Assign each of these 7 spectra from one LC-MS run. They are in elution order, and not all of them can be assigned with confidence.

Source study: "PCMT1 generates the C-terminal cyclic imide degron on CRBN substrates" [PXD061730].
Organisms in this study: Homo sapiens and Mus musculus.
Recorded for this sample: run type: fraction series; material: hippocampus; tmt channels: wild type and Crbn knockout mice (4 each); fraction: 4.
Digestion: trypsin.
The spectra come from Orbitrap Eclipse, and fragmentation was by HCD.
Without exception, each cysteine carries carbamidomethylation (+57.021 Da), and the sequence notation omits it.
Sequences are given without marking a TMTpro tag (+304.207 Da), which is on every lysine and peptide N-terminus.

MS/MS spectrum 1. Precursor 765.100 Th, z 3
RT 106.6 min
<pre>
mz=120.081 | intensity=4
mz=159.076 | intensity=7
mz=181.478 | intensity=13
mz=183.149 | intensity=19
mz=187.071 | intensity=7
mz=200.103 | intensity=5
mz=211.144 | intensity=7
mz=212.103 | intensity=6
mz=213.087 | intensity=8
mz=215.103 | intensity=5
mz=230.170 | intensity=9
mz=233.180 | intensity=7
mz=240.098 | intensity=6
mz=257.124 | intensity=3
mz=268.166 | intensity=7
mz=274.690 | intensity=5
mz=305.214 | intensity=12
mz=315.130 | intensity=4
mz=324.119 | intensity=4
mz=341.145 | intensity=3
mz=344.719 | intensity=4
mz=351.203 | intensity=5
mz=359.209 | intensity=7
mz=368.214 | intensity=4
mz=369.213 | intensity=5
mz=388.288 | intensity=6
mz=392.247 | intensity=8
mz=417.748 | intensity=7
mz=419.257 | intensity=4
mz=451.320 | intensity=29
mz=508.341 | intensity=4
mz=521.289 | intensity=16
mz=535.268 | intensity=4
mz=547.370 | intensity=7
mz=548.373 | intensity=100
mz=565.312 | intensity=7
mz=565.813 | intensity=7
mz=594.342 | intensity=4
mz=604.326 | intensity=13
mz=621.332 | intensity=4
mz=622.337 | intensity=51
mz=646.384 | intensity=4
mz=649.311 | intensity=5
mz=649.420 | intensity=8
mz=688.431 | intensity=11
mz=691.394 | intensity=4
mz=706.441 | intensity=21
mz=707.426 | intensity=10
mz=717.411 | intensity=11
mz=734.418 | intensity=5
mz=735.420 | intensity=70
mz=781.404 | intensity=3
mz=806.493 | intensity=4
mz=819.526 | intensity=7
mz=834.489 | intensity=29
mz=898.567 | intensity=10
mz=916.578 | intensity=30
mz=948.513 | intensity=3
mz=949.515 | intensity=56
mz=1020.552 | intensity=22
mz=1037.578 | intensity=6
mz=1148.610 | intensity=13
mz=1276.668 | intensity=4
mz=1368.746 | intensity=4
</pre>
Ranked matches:
1. SETLVN[+0.9840]AQQTPLGTPK | very strong, 99%
Molecular formula: C88[13C]14H171N21[15N]4O33
Backbone bonds with an ion: 15 of 15
Protein: Paralemmin-1 (Palm, Q9Z0P4)
Assigned peaks: 451.320: y1, 548.373: y2, 274.690: y2++, 649.420: y3, 706.441: y4, 819.526: y5, 916.578: y6, 392.247: b1, 521.289: b2, 622.337: b3, 735.420: b4, 834.489: b5, 949.515: b6, 1020.552: b7, 1148.610: b8, 1276.668: b9, 688.431: y4-H2O, 344.719: y4-H2O++, 898.567: y6-H2O, 604.326: b3-H2O, 717.411: b4-H2O, 594.342: a3, 707.426: a4, 806.493: a5, 159.076: internal GT, 183.149: internal PL-CO, 187.071: internal N[+0.9840]A, 200.103: internal AQ, 211.144: internal PL, 215.103: internal VN[+0.9840], 257.124: internal QQ, 268.166: internal PLG, 315.130: internal N[+0.9840]AQ, 369.213: internal TPLG, 305.214: tag ion

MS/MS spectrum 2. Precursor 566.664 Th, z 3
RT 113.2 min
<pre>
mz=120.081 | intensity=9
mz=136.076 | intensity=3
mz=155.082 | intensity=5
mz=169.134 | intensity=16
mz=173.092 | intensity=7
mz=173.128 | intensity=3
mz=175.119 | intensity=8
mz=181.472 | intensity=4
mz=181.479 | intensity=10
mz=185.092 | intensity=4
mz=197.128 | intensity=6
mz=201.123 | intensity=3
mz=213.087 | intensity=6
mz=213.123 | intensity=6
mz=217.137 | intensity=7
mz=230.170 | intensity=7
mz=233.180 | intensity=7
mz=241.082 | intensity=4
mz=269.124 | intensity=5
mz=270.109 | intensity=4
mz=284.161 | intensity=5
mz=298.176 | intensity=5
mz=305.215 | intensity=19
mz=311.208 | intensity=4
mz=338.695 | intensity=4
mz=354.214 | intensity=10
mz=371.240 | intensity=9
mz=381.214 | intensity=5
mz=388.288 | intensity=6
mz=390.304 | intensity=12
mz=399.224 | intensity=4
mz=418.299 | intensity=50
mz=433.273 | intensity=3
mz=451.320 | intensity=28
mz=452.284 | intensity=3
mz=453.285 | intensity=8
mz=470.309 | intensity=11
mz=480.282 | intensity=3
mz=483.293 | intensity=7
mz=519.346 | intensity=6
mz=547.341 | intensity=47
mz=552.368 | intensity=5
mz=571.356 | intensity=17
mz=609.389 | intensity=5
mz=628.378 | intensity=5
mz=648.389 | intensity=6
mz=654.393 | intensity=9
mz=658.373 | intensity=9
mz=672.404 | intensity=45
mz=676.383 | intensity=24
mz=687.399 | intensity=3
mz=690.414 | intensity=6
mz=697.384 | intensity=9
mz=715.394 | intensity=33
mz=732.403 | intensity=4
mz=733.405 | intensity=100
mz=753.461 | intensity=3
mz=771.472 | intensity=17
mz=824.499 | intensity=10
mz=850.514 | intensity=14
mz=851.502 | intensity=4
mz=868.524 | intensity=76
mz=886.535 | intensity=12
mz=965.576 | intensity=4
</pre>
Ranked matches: none found

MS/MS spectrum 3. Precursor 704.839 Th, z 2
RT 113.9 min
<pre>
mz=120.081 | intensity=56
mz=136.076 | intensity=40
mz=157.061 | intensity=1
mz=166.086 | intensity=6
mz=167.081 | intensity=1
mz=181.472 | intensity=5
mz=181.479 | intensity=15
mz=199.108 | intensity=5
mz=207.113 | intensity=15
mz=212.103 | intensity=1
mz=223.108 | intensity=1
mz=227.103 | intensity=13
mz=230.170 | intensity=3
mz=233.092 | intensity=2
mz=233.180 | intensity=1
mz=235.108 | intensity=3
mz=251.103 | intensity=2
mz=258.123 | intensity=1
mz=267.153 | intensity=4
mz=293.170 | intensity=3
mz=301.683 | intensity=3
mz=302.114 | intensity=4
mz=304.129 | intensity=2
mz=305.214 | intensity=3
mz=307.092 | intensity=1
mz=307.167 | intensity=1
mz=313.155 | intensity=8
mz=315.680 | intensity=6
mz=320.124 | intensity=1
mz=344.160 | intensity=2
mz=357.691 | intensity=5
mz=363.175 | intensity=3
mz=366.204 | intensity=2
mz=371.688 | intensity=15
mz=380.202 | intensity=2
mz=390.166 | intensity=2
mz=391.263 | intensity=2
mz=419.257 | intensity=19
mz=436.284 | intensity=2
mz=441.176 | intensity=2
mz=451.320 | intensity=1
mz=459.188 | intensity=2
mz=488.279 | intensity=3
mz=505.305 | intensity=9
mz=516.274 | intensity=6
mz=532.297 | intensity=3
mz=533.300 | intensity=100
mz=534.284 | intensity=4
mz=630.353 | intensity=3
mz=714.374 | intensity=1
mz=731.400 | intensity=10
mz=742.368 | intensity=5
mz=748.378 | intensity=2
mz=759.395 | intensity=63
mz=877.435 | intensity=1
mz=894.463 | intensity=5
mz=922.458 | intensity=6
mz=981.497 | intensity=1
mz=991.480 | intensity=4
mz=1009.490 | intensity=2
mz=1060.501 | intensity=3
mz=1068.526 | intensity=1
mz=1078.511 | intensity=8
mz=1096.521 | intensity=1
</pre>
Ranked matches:
1. NNPEYSSFF | very strong, 99%
Molecular formula: C59[13C]7H90N12[15N]2O20
Backbone bonds with an ion: 8 of 8
Termini: one end was not made by the enzyme
Assigned peaks: 166.086: y1, 313.155: y2, 419.257: b1, 533.300: b2, 630.353: b3, 759.395: b4, 922.458: b5, 1009.490: b6, 1096.521: b7, 516.274: b2-NH3, 742.368: b4-NH3, 991.480: b6-H2O, 1078.511: b7-H2O, 391.263: a1, 505.305: a2, 731.400: a4, 894.463: a5, 981.497: a6, 1068.526: a7, 199.108: internal PE-CO, 207.113: internal SF-CO, 212.103: internal NP, 223.108: internal YS-CO, 227.103: internal PE, 233.092: internal YS-H2O, 235.108: internal SF, 251.103: internal YS, 390.166: internal PEY, 120.081: immonium F, 136.076: immonium Y, 305.214: tag ion

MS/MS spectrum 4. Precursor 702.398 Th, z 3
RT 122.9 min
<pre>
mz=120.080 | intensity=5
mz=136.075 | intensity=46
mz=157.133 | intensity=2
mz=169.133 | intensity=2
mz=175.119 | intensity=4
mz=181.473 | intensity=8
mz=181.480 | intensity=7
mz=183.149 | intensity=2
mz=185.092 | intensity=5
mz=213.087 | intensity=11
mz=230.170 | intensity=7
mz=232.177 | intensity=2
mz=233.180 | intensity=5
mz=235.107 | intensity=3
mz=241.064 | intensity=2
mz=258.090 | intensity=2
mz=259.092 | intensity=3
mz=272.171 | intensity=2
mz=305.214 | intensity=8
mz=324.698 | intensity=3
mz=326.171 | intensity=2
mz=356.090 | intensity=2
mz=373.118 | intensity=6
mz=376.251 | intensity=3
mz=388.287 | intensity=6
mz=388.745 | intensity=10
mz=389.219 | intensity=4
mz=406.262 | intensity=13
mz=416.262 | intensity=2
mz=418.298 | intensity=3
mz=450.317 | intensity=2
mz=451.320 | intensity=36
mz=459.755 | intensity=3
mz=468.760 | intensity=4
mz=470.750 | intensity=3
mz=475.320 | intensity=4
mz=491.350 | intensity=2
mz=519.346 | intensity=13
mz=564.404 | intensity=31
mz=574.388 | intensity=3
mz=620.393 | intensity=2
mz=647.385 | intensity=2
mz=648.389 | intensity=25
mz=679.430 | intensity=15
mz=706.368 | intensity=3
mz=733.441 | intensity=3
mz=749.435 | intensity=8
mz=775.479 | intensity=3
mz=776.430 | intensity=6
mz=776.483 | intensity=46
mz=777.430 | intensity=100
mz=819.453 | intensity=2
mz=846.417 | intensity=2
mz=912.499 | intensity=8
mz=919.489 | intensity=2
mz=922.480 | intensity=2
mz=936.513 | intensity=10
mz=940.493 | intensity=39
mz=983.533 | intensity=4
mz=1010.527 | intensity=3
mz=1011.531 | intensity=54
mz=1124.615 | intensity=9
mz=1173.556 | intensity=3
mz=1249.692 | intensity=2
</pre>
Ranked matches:
1. QALCYALSFPPTK picked at isotope +1 | very weak, 35%
Assigned peaks: 451.320: y1, 777.430: b4, 940.493: b5, 1011.531: b6, 1124.615: b7, 922.480: b5-H2O, 749.435: a4, 912.499: a5, 983.533: a6, 235.107: internal YA, 120.080: immonium F, 136.075: immonium Y, 305.214: tag ion

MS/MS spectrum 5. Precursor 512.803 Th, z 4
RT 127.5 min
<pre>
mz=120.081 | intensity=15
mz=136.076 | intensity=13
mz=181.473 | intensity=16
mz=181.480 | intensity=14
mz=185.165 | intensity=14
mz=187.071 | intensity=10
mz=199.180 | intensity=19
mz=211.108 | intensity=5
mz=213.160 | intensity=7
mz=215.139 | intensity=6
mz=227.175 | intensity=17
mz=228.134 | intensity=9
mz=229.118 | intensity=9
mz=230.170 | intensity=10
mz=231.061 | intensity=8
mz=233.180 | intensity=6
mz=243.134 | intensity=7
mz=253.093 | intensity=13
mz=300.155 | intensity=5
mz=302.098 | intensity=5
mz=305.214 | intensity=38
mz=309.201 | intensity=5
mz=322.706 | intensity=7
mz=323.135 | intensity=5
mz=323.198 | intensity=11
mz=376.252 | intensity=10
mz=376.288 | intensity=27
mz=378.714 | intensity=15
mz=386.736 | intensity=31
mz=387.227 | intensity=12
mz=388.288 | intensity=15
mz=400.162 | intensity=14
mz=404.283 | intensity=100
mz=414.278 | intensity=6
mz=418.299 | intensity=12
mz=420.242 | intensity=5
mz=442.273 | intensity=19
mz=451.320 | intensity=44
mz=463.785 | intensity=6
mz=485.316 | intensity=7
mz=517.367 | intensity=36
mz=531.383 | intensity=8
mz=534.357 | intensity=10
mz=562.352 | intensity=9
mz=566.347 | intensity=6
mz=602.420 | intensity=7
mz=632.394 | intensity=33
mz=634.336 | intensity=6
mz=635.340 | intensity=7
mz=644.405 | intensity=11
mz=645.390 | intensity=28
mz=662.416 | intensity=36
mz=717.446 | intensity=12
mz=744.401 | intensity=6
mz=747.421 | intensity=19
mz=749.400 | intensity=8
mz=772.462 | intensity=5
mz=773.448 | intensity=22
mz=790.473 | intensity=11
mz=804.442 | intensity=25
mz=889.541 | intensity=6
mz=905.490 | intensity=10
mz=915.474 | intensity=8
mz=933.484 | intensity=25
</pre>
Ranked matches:
1. VLDDGELLVQQT[-18.0106]K | strong, 90%
Molecular formula: C79[13C]14H156N18[15N]4O28
Backbone bonds with an ion: 11 of 12
Assigned peaks: 451.320: y1, 534.357: y2, 662.416: y3, 790.473: y4, 889.541: y5, 404.283: b1, 517.367: b2, 632.394: b3, 747.421: b4, 804.442: b5, 933.484: b6, 644.405: y3-H2O, 645.390: y3-NH3, 322.706: y3-H2O++, 323.198: y3-NH3++, 772.462: y4-H2O, 773.448: y4-NH3, 386.736: y4-H2O++, 387.227: y4-NH3++, 915.474: b6-H2O, 376.288: a1, 905.490: a6, 185.165: internal LV-CO, 187.071: internal GE, 199.180: internal LL-CO, 213.160: internal LV, 215.139: internal EL-CO, 227.175: internal LL, 228.134: internal VQ, 229.118: internal LD, 231.061: internal DD, 243.134: internal EL, 300.155: internal GEL, 302.098: internal DGE, 305.214: tag ion

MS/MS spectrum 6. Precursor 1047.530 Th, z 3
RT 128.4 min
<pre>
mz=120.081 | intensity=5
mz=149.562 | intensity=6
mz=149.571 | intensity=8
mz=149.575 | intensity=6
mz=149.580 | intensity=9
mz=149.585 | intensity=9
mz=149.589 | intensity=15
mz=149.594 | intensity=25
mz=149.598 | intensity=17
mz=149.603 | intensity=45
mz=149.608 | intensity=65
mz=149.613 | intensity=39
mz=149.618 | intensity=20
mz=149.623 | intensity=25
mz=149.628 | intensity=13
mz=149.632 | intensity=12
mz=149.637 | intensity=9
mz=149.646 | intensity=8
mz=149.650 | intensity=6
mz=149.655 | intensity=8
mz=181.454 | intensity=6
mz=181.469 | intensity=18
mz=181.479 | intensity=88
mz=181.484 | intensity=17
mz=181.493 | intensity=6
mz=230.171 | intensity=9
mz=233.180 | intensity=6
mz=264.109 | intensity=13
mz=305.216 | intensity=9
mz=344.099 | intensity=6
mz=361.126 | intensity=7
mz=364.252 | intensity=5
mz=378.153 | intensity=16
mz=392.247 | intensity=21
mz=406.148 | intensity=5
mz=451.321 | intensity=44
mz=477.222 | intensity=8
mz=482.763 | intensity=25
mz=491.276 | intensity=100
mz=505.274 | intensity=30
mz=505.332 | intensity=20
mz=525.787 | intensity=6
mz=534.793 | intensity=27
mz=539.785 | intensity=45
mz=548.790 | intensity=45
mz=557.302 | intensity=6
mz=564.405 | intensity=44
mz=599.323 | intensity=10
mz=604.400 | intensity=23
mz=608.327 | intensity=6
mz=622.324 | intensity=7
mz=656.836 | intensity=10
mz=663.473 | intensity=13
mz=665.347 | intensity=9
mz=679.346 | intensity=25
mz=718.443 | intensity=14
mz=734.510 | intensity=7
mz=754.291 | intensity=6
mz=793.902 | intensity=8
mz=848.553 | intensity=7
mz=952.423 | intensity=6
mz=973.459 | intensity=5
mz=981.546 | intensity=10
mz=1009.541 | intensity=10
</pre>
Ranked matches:
1. SIVNN[-17.0265]GHSFNVEFDDSQDNAVLK | moderate, 70%
Assigned peaks: 451.321: y1, 564.405: y2, 663.473: y3, 734.510: y4, 848.553: y5, 392.247: b1, 505.332: b2, 604.400: b3, 718.443: b4, 1009.541: b7, 505.274: b7++, 548.790: b8++, 622.324: b9++, 679.346: b10++, 539.785: b8-H2O++, 973.459: b15-NH3++, 364.252: a1, 981.546: a7, 406.148: internal NN[-17.0265]GH, 120.081: immonium F, 305.216: tag ion

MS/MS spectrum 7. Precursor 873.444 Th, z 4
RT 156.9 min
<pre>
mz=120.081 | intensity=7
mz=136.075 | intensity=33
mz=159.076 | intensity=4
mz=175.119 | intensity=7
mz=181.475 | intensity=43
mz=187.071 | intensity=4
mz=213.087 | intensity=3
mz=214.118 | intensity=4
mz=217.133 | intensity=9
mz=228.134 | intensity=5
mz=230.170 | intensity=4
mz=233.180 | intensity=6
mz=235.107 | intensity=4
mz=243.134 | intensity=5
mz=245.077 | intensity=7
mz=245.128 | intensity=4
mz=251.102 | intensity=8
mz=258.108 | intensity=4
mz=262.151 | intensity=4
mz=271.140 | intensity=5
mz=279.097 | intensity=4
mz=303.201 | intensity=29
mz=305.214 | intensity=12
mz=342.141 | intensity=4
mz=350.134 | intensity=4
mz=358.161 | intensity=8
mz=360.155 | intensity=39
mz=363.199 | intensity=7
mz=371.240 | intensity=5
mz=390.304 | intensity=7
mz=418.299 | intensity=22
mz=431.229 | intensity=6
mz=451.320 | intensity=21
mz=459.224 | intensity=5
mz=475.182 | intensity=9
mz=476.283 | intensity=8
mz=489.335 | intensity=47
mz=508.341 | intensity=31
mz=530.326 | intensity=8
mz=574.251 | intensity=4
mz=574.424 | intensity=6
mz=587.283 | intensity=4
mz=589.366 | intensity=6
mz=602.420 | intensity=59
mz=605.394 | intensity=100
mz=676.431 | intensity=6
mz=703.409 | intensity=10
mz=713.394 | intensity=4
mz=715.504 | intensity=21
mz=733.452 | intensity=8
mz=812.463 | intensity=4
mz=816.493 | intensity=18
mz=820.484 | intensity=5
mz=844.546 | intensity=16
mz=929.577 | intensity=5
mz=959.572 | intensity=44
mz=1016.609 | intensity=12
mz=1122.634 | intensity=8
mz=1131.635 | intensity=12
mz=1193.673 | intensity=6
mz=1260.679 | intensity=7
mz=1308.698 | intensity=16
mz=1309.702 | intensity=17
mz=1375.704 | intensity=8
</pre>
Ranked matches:
1. LAILEDYADPFDVQETGEGSGGTSGAPGK picked at isotope +1 | very strong, 99%
Molecular formula: C140[13C]14H239N33[15N]4O54
Backbone bonds with an ion: 15 of 28
Protein: Src homology 2 domain containing F (Shf, A2AQ87)
Assigned peaks: 451.320: y1, 508.341: y2, 605.394: y3, 303.201: y3++, 676.431: y4, 733.452: y5, 820.484: y6, 418.299: b1, 489.335: b2, 602.420: b3, 715.504: b4, 844.546: b5, 959.572: b6, 1122.634: b7, 1193.673: b8, 1308.698: b9, 390.304: a1, 574.424: a3, 159.076: internal TG, 187.071: internal AD, 213.087: internal DP, 217.133: internal PF-CO, 228.134: internal VQ, 235.107: internal YA, 243.134: internal LE, 245.077: internal ED, 245.128: internal PF, 251.102: internal DY-CO, 258.108: internal QE, 279.097: internal DY, 350.134: internal DYA, 358.161: internal LED, 360.155: internal DPF, 459.224: internal PFDV, 475.182: internal DPFD, 587.283: internal PFDVQ, 120.081: immonium F, 136.075: immonium Y, 305.214: tag ion, 1309.702: b9 13C